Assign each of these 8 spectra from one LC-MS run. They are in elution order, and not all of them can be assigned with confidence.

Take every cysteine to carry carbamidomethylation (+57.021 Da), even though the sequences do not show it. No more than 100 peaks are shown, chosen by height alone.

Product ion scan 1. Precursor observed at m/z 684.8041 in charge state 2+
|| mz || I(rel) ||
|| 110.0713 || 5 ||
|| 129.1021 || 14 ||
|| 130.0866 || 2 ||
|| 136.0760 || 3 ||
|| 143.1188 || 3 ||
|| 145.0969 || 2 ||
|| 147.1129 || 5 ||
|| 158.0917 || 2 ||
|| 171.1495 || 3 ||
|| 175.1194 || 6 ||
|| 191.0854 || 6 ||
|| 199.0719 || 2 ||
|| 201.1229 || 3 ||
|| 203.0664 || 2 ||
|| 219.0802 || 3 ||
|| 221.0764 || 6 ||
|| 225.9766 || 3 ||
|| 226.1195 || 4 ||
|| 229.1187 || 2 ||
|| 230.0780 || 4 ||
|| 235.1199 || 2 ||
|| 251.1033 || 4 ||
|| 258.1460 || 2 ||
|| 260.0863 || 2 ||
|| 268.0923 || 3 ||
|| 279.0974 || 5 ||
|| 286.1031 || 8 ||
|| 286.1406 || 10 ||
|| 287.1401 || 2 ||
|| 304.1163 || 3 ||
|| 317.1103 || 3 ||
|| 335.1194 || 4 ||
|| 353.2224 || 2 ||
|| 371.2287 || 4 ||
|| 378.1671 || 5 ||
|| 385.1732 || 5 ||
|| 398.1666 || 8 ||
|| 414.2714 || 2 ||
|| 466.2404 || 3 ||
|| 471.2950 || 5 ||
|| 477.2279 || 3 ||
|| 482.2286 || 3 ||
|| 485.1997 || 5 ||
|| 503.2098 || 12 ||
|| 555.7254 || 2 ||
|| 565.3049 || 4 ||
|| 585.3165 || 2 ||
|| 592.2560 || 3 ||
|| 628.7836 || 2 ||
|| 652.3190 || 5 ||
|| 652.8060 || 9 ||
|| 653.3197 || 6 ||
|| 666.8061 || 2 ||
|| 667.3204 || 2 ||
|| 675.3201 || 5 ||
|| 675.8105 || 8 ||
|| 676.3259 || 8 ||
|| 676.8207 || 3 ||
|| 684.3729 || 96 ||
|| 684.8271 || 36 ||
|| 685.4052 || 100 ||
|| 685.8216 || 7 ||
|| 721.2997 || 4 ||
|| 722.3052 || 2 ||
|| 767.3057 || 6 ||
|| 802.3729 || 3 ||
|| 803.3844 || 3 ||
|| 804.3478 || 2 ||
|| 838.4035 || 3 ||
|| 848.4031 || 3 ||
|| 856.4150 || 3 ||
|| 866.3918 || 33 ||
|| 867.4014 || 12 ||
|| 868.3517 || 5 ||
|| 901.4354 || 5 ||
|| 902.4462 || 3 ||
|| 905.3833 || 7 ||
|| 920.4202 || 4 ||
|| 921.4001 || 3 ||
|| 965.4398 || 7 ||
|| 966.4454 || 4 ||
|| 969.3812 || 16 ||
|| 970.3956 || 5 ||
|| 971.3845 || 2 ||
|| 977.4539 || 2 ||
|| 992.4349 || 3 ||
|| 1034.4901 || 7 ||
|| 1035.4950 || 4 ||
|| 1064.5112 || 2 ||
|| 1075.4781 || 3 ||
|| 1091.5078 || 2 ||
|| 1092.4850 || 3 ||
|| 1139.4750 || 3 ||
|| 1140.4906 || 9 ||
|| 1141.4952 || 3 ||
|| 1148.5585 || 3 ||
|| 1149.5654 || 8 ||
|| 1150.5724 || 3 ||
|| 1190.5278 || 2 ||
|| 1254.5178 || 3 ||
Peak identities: y1 147.11, y4 477.23, y5 592.26, y6 721.30, y8 969.38, y8²⁺ 485.20, y10 1139.48, y11 1254.52, b2 229.12, b3 286.14, y1-H2O 129.10, y1-NH3 130.09, y8-CH4SO 905.38, a2 201.12, a3 258.15, y6 M+1 722.31
Putative peptide: IDGITM(+15.99)EDSNEK picked at isotope +1 (0.99)
Modified residues: oxidation on M6
Calculated mass: 1366.5922 Da
Bond coverage: 8 of 11
Stretches of unproven order: T5-M6, S9-E11

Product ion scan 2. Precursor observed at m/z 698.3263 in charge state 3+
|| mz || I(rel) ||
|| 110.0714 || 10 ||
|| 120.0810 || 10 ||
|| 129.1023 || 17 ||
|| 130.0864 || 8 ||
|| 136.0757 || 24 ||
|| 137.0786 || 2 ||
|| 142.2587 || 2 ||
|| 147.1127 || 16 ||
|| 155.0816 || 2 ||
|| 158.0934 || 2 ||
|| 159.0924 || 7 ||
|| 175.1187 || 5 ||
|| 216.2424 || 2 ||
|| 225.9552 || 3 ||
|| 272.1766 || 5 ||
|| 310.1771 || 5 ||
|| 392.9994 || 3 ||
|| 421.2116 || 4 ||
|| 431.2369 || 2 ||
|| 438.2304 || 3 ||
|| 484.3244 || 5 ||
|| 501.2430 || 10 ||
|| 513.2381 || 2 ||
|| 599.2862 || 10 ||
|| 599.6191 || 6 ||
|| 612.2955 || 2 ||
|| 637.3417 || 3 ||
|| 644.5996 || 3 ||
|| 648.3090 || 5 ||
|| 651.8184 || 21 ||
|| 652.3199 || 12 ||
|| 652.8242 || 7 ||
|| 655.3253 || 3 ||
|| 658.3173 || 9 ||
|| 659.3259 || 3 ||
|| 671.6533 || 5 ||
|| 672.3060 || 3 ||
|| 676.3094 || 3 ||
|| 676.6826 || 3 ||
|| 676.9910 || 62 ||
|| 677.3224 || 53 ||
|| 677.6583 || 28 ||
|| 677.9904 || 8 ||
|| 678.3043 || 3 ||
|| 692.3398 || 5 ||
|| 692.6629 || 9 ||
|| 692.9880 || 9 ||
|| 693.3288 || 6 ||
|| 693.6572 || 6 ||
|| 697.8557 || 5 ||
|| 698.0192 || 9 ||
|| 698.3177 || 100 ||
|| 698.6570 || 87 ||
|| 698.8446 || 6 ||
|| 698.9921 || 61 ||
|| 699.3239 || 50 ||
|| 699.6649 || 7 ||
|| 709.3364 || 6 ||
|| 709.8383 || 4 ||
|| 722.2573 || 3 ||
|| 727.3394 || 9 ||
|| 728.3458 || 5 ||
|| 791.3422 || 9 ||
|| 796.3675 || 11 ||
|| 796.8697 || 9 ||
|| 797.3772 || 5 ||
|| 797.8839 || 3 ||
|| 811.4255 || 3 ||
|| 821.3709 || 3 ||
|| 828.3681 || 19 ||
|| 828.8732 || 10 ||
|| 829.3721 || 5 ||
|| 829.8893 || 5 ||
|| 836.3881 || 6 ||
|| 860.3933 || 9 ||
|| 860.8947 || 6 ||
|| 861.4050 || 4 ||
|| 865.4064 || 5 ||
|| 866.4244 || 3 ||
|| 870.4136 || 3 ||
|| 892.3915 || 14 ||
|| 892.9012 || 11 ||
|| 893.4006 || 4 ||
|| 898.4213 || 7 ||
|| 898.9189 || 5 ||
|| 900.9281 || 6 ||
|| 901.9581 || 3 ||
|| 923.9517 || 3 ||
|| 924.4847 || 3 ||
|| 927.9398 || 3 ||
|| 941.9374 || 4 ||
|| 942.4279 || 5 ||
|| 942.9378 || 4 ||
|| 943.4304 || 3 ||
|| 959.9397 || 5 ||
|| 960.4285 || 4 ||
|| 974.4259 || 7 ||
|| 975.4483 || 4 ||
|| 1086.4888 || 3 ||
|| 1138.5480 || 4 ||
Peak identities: y1 147.11, y2 310.18, y3 438.23, y6 836.39, y9²⁺ 651.82, y10²⁺ 709.34, b6 676.31, b7 791.34, b13²⁺ 828.37, b14²⁺ 892.39, y1-H2O 129.10, y1-NH3 130.09, y3-NH3 421.21, y8-NH3 1138.55, y15-H2O²⁺ 959.94, y15-NH3²⁺ 960.43, b7-CH4SO 727.34, precursor-CH4SO³⁺ 676.99, immonium F 120.08, immonium Y 136.08, immonium W 159.09, immonium Y M+1 137.08, y9²⁺ M+1 652.32, y9²⁺ M+2 652.82, precursor-CH4SO³⁺ M+1 677.32, precursor-CH4SO³⁺ M+2 677.66, precursor-CH4SO³⁺ M+3 677.99, y10²⁺ M+1 709.84, b7-CH4SO M+1 728.35, b13²⁺ M+1 828.87, b13²⁺ M+2 829.37, b14²⁺ M+1 892.90, b14²⁺ M+2 893.40
Putative peptide: RM(+15.99)DGTVN(+0.98)FYRPWDQYK (0.75); else another sequence or form (0.25)

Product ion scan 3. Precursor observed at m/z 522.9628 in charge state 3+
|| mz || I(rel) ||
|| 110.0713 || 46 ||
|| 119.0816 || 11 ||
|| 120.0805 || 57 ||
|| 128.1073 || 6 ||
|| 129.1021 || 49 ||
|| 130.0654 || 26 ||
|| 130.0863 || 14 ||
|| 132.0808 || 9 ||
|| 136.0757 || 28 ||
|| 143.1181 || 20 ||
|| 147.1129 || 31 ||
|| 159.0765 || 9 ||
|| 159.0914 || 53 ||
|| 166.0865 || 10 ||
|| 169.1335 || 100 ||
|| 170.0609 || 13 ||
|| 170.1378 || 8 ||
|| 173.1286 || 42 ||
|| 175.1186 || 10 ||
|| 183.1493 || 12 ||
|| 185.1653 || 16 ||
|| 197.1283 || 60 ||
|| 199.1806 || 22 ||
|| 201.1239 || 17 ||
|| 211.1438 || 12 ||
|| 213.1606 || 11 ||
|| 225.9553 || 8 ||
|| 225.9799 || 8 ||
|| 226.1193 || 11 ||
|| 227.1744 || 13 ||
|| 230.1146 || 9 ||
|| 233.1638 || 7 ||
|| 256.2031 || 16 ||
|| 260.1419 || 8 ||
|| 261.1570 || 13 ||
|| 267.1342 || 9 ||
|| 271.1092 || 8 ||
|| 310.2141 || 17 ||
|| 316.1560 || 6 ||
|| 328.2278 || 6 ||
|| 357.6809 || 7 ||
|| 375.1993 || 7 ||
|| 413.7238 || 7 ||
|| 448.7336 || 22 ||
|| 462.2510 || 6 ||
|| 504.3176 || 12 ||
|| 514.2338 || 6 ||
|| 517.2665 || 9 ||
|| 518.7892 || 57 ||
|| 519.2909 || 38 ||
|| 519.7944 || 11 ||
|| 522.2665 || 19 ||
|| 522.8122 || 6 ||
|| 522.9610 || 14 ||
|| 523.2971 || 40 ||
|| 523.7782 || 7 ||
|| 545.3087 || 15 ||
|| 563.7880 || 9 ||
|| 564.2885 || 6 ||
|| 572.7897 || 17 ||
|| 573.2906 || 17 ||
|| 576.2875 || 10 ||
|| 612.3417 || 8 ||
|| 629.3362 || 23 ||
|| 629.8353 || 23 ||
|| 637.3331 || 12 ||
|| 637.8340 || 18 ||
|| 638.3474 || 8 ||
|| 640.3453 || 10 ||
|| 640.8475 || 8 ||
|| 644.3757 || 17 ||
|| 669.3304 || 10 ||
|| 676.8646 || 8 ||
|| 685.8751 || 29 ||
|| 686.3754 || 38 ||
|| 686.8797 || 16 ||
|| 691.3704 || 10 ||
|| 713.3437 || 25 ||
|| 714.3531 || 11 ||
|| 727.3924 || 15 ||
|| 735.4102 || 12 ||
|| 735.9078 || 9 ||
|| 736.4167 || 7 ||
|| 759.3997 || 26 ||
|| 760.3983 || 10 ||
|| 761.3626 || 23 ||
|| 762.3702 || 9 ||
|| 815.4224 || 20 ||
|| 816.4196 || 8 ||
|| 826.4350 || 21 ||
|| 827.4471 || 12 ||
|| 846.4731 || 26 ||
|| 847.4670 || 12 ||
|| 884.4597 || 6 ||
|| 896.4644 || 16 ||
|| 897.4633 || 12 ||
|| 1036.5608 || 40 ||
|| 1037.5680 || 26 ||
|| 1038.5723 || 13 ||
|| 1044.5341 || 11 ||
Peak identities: y1 147.11, y2 261.16, y3 375.20, y5 545.31, y6 644.38, y7 759.40, y8 896.46, y8²⁺ 448.73, y10²⁺ 572.79, y11²⁺ 629.34, y12²⁺ 685.88, y13²⁺ 735.41, b2 197.13, b3 310.21, b8²⁺ 462.25, y1-H2O 129.10, y1-NH3 130.09, y10-H2O²⁺ 563.79, y12-H2O²⁺ 676.86, a2 169.13, precursor³⁺ 522.96, immonium H 110.07, immonium F 120.08, a2 M+1 170.14, y10-H2O²⁺ M+1 564.29, y10²⁺ M+1 573.29, y11²⁺ M+1 629.84, y12²⁺ M+1 686.38, y12²⁺ M+2 686.88, y13²⁺ M+1 735.91, y7 M+1 760.40, y8 M+1 897.46
Putative peptide: PVILTFHDVGLNNK (0.99)
Modified residues: none
Calculated mass: 1565.8566 Da
Bond coverage: 11 of 13
Stretches of unproven order: T5-F6, G10-L11

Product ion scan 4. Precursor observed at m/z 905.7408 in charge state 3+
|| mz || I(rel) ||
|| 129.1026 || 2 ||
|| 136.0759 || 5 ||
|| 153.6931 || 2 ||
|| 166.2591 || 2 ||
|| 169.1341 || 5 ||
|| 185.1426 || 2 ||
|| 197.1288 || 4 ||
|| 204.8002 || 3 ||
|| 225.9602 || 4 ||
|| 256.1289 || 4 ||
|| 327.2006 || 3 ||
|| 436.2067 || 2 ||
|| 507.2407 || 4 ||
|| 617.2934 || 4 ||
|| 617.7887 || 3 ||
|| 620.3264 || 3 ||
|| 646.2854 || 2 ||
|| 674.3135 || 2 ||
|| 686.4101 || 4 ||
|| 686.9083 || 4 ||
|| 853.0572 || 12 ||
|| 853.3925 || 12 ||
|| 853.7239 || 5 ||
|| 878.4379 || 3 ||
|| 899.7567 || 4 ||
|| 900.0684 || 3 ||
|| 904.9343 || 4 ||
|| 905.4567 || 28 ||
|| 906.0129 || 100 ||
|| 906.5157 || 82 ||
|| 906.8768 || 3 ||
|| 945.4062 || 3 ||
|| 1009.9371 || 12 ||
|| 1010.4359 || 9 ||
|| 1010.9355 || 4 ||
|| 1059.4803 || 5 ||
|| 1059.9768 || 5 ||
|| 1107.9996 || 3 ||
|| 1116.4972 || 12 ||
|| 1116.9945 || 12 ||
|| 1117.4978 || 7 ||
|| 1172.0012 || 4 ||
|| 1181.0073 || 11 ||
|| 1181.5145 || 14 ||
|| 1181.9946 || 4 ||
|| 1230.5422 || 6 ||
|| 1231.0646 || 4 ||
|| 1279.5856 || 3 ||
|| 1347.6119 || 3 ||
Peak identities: y4 436.21, y5 507.24, y6 620.33, y11²⁺ 617.29, y13 1347.61, y13²⁺ 674.31, y17²⁺ 945.41, y18²⁺ 1009.94, y19²⁺ 1059.48, y20²⁺ 1116.50, y21²⁺ 1181.01, y22²⁺ 1230.54, b3 256.13, y1-H2O 129.10, y21-H2O²⁺ 1172.00, precursor-NH3³⁺ 900.07, int. PV-CO 169.13, int. PV 197.13, immonium Y 136.08, y18²⁺ M+1 1010.44, y18²⁺ M+2 1010.94, y19²⁺ M+1 1059.98, y20²⁺ M+1 1116.99, y20²⁺ M+2 1117.50, y21²⁺ M+1 1181.51
Putative peptide: TGPVENVEEVYEGGPECQVIADSSK plus a sodium ion in place of a proton (+21.982 Da), site not determined (0.40); else another sequence or form (0.60)

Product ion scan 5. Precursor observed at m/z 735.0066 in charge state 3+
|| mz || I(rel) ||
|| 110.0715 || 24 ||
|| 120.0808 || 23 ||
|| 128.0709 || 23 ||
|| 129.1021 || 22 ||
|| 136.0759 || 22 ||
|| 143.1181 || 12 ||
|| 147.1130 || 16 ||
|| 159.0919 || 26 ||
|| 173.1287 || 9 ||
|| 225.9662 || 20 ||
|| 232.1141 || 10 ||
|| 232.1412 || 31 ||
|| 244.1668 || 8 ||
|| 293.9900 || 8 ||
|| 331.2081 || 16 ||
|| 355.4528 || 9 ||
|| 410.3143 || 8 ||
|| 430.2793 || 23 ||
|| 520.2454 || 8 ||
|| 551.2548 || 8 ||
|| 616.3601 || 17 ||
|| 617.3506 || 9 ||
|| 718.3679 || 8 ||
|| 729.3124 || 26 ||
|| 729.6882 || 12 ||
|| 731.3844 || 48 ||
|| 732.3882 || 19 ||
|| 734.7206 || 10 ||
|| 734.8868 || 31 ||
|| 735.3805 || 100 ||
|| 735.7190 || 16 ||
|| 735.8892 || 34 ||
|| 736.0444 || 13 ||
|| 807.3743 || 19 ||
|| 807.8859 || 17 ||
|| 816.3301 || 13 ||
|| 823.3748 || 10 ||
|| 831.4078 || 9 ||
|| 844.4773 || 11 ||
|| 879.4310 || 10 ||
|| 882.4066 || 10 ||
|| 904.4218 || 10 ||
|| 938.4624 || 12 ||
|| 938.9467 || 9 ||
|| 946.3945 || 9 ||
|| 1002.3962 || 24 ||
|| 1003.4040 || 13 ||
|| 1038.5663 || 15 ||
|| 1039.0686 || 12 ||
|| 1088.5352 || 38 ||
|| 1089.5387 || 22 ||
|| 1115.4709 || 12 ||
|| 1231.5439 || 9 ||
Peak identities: y2 232.14, y3 331.21, y4 430.28, y5 616.36, y6 731.38, y7 844.48, y9 1088.54, b9 816.33, b11 1002.40, b12 1115.47, immonium H 110.07, immonium Y 136.08, immonium W 159.09, y6 M+1 732.39, b11 M+1 1003.40, y9 M+1 1089.54
Putative peptide: GHGYGEGASEGIDELDWVVGR (0.90)
Modified residues: none
Calculated mass: 2201.9978 Da
Bond coverage: 9 of 20
Stretches of unproven order: G1-S9, E10-G11, D13-E14, G20-R21

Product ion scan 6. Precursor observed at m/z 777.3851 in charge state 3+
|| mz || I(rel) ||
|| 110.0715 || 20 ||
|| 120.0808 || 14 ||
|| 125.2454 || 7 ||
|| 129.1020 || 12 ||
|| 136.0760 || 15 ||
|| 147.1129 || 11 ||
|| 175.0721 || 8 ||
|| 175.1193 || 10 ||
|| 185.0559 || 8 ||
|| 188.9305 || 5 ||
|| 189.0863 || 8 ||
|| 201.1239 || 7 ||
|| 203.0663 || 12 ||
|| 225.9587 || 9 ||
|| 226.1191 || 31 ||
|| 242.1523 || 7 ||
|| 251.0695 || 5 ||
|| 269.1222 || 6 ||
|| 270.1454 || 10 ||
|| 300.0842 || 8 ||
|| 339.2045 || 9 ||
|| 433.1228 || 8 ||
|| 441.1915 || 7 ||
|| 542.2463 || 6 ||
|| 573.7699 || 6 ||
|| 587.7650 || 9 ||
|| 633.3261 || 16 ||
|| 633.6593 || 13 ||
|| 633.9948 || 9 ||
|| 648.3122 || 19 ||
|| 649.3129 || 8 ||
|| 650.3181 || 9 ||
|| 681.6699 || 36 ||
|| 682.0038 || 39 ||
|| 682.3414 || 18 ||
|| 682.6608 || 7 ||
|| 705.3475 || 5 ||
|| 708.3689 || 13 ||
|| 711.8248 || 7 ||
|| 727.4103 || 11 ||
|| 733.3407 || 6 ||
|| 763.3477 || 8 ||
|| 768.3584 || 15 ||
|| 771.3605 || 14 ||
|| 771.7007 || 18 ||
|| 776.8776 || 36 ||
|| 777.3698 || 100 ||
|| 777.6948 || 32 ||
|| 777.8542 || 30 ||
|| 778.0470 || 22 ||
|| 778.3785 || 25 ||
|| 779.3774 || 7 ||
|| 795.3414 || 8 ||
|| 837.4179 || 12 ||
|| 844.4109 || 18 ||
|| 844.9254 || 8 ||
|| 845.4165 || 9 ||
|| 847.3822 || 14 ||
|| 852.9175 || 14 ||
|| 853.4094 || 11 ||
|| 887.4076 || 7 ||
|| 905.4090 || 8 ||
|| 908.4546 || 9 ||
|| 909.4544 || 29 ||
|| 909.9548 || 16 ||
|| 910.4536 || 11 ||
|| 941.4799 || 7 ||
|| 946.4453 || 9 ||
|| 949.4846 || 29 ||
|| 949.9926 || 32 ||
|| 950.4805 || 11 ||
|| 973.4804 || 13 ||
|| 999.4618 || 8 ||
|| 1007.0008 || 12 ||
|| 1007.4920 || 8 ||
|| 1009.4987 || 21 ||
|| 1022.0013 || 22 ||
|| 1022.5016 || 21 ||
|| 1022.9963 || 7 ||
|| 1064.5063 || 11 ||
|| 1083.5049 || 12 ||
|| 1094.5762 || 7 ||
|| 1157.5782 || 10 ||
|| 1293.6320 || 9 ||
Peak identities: y1 147.11, y6 733.34, y8 847.38, y9 946.45, y10 1083.50, y10²⁺ 542.25, y15²⁺ 852.92, y16²⁺ 909.45, y17²⁺ 973.48, y18²⁺ 1022.00, y18³⁺ 681.67, b2 189.09, y1-H2O 129.10, b3-H2O 270.15, int. PQI 339.20, immonium H 110.07, immonium F 120.08, y18³⁺ M+1 682.00, y18³⁺ M+2 682.34, y16²⁺ M+1 909.95, y16²⁺ M+2 910.45, y18²⁺ M+1 1022.50, y18²⁺ M+2 1023.00
Putative peptide: STVPQIFFNNVHVGGN(+0.98)DDLQK (0.80); else STVPQIFFNNVHVGGNDDLQ(+0.98)K (0.15)
The peaks do not settle the modification site.

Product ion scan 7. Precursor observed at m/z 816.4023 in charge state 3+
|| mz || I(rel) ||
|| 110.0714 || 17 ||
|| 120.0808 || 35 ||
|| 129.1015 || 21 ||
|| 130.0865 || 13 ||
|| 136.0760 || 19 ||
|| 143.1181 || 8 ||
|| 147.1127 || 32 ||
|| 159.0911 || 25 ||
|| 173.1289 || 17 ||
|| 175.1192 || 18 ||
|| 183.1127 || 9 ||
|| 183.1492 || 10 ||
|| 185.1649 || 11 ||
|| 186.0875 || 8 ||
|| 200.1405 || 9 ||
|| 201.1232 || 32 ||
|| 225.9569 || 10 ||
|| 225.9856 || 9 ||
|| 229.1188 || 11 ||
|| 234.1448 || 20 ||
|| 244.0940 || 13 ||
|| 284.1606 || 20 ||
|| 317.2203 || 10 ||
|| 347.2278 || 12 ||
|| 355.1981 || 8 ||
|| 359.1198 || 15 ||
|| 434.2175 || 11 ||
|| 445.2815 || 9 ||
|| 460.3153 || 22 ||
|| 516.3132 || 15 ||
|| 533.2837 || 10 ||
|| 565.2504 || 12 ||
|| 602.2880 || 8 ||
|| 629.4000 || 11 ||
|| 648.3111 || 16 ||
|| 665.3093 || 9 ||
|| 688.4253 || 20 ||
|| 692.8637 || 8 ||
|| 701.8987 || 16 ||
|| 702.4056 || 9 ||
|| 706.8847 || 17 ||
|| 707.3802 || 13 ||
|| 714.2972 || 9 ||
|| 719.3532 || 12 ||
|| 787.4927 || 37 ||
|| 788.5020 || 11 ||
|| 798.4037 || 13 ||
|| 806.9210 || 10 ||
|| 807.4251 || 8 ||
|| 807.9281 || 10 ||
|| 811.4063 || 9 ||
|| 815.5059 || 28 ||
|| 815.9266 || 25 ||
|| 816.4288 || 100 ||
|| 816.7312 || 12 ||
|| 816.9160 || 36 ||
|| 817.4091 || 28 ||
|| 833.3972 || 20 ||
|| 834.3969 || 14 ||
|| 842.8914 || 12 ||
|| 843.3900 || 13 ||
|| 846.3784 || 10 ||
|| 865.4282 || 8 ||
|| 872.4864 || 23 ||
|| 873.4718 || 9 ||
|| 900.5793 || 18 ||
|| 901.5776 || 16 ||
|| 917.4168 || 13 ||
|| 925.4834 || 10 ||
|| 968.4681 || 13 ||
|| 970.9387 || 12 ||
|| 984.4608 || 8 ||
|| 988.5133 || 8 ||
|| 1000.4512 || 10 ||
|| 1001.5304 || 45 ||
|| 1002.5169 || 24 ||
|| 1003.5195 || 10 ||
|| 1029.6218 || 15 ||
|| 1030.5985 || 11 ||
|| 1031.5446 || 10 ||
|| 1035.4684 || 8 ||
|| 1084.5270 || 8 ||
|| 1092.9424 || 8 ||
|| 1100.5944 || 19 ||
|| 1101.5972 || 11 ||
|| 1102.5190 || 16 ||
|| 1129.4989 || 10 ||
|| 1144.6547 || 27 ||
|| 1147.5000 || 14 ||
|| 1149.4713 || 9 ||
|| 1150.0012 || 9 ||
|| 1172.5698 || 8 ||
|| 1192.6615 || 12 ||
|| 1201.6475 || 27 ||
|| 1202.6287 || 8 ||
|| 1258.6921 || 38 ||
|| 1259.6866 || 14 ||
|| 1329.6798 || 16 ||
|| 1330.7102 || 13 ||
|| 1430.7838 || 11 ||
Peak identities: y1 147.11, y3 317.22, y4 445.28, y5 516.31, y6 629.40, y8 872.49, y9 1001.53, y10 1100.59, y11 1201.65, b7 846.38, b8 917.42, b10 1147.50, y1-H2O 129.10, y1-NH3 130.09, b9-H2O 1000.45, b10-H2O 1129.50, immonium W 159.09, y10 M+1 1101.60
Putative peptide: WN(+0.98)TDNTLATEVTVEDQLAQGLK (0.50); else WNTDN(+0.98)TLATEVTVEDQLAQGLK (0.40)
The peaks do not settle the modification site.

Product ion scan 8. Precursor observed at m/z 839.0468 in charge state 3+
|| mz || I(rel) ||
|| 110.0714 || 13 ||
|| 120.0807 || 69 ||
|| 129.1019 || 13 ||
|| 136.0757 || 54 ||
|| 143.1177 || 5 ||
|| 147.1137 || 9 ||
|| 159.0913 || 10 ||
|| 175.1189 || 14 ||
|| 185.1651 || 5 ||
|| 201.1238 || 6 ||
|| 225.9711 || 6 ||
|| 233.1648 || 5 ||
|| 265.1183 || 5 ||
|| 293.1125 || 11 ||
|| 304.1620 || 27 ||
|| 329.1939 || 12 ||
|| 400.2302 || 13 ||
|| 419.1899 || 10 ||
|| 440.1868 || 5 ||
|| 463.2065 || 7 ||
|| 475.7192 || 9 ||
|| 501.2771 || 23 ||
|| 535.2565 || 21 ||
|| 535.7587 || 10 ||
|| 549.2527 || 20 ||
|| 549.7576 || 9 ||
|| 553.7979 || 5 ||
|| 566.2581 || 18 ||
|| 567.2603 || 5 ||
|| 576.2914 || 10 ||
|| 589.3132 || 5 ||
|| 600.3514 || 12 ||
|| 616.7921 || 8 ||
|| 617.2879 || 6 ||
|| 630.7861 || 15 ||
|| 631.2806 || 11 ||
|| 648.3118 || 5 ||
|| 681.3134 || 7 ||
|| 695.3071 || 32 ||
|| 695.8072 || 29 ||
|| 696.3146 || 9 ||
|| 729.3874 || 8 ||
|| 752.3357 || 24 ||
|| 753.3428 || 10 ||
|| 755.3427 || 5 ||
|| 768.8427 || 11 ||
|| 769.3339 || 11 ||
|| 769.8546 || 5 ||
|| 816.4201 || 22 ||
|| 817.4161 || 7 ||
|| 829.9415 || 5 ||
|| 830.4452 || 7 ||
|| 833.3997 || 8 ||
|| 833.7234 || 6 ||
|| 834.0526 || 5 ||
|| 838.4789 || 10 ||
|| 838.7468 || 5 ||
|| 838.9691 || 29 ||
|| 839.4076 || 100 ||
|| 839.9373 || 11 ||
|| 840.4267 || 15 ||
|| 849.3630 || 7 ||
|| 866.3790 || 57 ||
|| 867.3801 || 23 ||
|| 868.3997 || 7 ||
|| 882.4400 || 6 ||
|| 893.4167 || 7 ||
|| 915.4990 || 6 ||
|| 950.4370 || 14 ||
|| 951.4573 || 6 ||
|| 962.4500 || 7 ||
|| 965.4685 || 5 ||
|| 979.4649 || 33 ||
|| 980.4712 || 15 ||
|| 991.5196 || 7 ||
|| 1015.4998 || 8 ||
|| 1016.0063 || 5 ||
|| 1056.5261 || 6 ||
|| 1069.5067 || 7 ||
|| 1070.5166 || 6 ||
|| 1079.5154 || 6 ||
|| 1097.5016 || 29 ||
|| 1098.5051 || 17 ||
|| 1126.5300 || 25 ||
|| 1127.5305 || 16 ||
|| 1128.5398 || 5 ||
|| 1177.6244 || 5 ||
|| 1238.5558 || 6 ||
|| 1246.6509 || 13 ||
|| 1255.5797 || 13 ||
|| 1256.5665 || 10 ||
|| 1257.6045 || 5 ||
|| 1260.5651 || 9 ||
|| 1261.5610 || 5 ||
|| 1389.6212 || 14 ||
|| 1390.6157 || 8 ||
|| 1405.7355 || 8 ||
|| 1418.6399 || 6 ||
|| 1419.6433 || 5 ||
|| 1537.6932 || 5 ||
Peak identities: y1 175.12, y2 304.16, y3 419.19, y4 566.26, y5 752.34, y6 866.38, y7 979.46, y8 1126.53, y9 1255.58, y10 1418.64, b4 463.21, b5 576.29, b8 893.42, b9 950.44, b9²⁺ 475.72, b10 1097.50, b10²⁺ 549.25, b11 1260.57, b11²⁺ 630.79, b12 1389.62, b12²⁺ 695.31, b13²⁺ 768.84, y6-NH3 849.36, y7-NH3 962.45, y9-NH3 1238.56, a10 1069.51, int. YE-CO 265.12, int. YE 293.11, immonium H 110.07, immonium F 120.08, immonium Y 136.08, immonium W 159.09, b10²⁺ M+1 549.76, y4 M+1 567.26, b12²⁺ M+1 695.81, b12²⁺ M+2 696.31, y5 M+1 753.34, y6 M+1 867.38, y7 M+1 980.47, a10 M+1 1070.52, b10 M+1 1098.51, y8 M+1 1127.53, y8 M+2 1128.54, b11 M+1 1261.56, b12 M+1 1390.62, y10 M+1 1419.64
Putative peptide: STHHLTTN(+0.98)GFYEFLNWFDER (0.95)
Modified residues: deamidation on N8
Calculated mass: 2514.1240 Da
Bond coverage: 14 of 19
Stretches of unproven order: S1-H4, T6-N8

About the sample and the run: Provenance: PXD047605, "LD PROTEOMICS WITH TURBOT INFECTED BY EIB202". Sample species: Scophthalmus maximus. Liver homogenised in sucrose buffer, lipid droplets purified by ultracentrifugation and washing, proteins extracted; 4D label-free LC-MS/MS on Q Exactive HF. Sample details: material: liver lipid droplets; time: 48 hours post-injection; treatment: PBS injection (control). The protease used was trypsin. These are HCD spectra acquired on Q Exactive HF.